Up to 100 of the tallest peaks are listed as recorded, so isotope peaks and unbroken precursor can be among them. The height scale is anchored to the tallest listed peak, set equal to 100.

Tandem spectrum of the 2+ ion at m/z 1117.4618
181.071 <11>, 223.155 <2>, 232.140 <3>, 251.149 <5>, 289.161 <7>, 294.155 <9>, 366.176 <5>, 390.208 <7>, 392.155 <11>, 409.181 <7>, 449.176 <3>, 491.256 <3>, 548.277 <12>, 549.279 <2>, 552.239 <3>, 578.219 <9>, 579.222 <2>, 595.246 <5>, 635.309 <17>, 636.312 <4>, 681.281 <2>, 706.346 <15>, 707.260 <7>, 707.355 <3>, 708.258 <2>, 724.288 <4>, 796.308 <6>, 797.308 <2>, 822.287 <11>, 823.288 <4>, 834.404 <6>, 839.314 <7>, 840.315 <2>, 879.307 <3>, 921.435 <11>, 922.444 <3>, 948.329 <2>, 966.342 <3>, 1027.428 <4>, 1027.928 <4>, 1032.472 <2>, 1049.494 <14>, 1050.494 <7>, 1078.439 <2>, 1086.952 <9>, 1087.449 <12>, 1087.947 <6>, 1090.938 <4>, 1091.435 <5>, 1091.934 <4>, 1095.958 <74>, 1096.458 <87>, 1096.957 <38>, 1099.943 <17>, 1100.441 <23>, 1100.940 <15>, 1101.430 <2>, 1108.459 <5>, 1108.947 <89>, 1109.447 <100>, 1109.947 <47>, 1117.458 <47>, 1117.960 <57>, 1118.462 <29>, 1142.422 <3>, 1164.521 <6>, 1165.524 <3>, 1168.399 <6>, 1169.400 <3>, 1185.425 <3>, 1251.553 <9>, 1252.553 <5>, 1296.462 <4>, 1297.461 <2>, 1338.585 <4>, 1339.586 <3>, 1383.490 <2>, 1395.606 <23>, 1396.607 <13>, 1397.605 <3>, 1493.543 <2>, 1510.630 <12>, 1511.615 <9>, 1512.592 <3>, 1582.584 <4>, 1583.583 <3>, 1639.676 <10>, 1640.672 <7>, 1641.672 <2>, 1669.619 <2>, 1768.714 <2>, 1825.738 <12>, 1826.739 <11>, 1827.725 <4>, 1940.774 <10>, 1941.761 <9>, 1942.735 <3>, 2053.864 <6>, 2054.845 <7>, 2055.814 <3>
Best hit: [Carbamyl]-HLDGEEDGSSDQSQASGTTGGR 0.99
Modified residues: carbamylation on the N-terminus; Molecular formula: C84H132N30O42; Precursor error: -1.1 ppm; Bonds covered: 20 of 21; From protein: Melanoma-associated antigen D2 (MAGED2, Q9UNF1); Residues: 182-203; Protein's organism: Homo sapiens; Measured neutral mass: 2232.909 Da; Residues whose order the peaks leave open: G21-R22
Fragment ions: {"181.071": "b1", "232.140": "y2", "289.161": "y3", "294.155": "b2", "390.208": "y4", "409.181": "b3", "491.256": "y5", "548.277": "y6", "549.279": "y6 13C", "595.246": "b5", "635.309": "y7", "636.312": "y7 13C", "706.346": "y8", "707.355": "y8 13C", "724.288": "b6", "834.404": "y9", "839.314": "b7", "840.315": "b7 13C", "921.435": "y10", "922.444": "y10 13C", "1027.428": "y21²⁺", "1027.928": "y21²⁺ 13C", "1032.472": "y11-NH3", "1049.494": "y11", "1050.494": "y11 13C", "1108.459": "parent-H2O²⁺", "1108.947": "parent-NH3²⁺", "1109.447": "parent-NH3²⁺ 13C", "1109.947": "parent-NH3²⁺ 13C2", "1117.458": "parent²⁺", "1117.960": "parent²⁺ 13C", "1118.462": "parent²⁺ 13C2", "1164.521": "y12", "1165.524": "y12 13C", "1185.425": "b11", "1251.553": "y13", "1252.553": "y13 13C", "1296.462": "b12-NH3", "1297.461": "b12-NH3 13C", "1338.585": "y14", "1339.586": "y14 13C", "1383.490": "b13-NH3", "1395.606": "y15", "1396.607": "y15 13C", "1397.605": "y15 13C2", "1510.630": "y16", "1582.584": "b15-NH3", "1583.583": "b15-NH3 13C", "1639.676": "y17", "1640.672": "y17 13C", "1641.672": "y17 13C2", "1669.619": "b16-NH3", "1768.714": "y18", "1825.738": "y19", "1826.739": "y19 13C", "1940.774": "y20", "2053.864": "y21"}

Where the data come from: This sample is of Homo sapiens origin. Sample details: strain: BT-474; material: cultured breast cancer cells; extract: full proteome, hydrophilic strong anion exchange fractionation; fraction: 18. The peptides come from proteins digested with trypsin. The spectra were recorded with HCD fragmentation.